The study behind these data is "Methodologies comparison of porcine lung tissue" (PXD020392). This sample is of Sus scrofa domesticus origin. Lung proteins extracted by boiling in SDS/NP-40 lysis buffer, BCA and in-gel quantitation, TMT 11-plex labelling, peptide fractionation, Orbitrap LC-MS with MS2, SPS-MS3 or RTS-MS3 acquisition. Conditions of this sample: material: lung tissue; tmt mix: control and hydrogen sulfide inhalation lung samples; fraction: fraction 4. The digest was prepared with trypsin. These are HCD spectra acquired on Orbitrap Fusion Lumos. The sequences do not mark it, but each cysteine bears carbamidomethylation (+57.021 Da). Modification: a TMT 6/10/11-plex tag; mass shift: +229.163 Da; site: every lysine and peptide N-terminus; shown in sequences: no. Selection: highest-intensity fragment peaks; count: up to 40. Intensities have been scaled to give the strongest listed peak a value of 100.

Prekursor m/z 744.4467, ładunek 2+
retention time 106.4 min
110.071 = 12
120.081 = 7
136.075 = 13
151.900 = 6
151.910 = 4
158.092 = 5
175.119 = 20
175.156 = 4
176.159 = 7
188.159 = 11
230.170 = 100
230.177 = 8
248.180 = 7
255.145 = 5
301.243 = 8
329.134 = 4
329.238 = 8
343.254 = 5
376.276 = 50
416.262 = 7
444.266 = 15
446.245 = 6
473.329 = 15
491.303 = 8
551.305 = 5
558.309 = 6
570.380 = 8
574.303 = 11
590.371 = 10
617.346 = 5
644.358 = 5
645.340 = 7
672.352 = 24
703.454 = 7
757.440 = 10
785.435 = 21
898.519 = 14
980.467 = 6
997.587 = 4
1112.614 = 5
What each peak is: 376.276 (y1+ +K), 491.303 (y2+ +D), 590.371 (y3+ +V), 703.454 (y4+ +I), 329.238 (b1+ +V), 444.266 (b2+ +D), 558.309 (b3+ +N), 672.352 (b4+ +N), 785.435 (b5+ +L), 898.519 (b6+ +I), 997.587 (b7+ +V), 1112.614 (b8+ +D), 301.243 (a1+), 644.358 (a4+), 757.440 (a5+), 230.170 (whole tag)
Likeliest peptide: VDNNLIVDK
Conf.: near certain, 99%
Chemical formula: C60[13C]8H116N14[15N]2O20
Precursor mass error: +1.9 ppm
Matched intensity: 61%
Neutral mass: 1486.879 Da
Residues whose order the peaks leave open: none